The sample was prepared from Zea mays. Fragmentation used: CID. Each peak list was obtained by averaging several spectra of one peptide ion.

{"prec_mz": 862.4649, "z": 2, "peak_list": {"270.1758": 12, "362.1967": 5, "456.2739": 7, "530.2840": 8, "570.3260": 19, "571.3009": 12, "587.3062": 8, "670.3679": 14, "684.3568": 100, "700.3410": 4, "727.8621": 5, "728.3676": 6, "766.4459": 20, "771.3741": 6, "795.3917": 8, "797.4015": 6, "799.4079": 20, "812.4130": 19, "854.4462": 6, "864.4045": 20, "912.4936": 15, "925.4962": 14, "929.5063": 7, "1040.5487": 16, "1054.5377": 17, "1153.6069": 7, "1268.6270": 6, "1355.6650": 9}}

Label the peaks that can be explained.
b3 at 270.1758, y3 at 362.1967, b5 at 456.2739, y5 at 530.2840, b6 at 571.3009, y6 at 587.3062, b7 at 670.3679, y7 at 684.3568, y14^2 at 727.8621, y14^2 13C at 728.3676, y8-17 at 795.3917, b8 at 799.4079, y8 at 812.4130, b9 at 912.4936, y9 at 925.4962, b10 at 1040.5487, y10 at 1054.5377, y11 at 1153.6069, y12 at 1268.6270, y13 at 1355.6650

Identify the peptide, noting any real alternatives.
1) GIVVSDVELQPGPASQK: 99%

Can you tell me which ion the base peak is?
The ion observed at m/z 684.3568 is y7. It represents the last 7 residues (PGPASQK), charge 1+.